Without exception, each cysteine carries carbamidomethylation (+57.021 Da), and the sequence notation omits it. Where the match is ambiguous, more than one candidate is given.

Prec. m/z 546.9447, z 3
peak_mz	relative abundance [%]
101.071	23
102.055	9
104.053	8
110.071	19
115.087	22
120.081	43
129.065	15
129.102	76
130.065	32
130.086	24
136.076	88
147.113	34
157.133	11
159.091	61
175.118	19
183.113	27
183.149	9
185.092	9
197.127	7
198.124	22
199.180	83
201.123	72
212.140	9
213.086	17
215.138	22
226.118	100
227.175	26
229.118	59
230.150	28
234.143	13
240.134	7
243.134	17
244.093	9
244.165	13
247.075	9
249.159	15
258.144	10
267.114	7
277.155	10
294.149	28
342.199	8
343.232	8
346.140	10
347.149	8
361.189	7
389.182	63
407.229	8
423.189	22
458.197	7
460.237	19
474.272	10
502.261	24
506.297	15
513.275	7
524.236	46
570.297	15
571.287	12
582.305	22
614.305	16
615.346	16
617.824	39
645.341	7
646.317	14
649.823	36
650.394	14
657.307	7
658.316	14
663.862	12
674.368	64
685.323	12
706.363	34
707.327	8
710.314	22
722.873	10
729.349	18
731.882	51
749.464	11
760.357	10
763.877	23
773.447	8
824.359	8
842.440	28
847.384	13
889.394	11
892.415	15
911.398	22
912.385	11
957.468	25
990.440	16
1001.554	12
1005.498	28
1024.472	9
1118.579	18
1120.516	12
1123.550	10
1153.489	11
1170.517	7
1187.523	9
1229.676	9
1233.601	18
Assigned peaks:
101.071	imm(Q)
102.055	imm(E)
104.053	imm(M)
129.102	y(1)-H2O
130.086	y(1)-NH3
136.076	imm(Y)
147.113	y(1)
159.091	imm(W)
199.180	a(2)
227.175	b(2)
258.144	y(2)-H2O
347.149	y(5)-NH3(2+)
389.182	PQY internal
423.189	y(3)
460.237	y(4)-CH4SO
502.261	LPQY internal
524.236	y(4)
615.346	b(5)
646.317	y(5)-CH4SO
710.314	y(5)
760.357	y(6)-CH4SO
824.359	y(6)
911.398	y(7)
1024.472	y(8)
1170.517	y(9)-NH3
1187.523	y(9)
Rank 1: ILPQYLSNWTM[+15.9949]EK 99%
Modified residues: oxidation on M11 | Calculated mass: 1637.8123 Da | Precursor mass error: -0.0 ppm | Bonds covered: 9 of 12 | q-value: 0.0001 | Order not shown by the fragments: P3-Q4, M11-E12

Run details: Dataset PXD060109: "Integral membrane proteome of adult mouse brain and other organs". Sampled organism(s): Mus musculus. Recorded for this sample: genotype: wild type; material: skeletal muscle; extract: integral membrane fraction (carbonate-extracted); time: adult. The protease used was trypsin.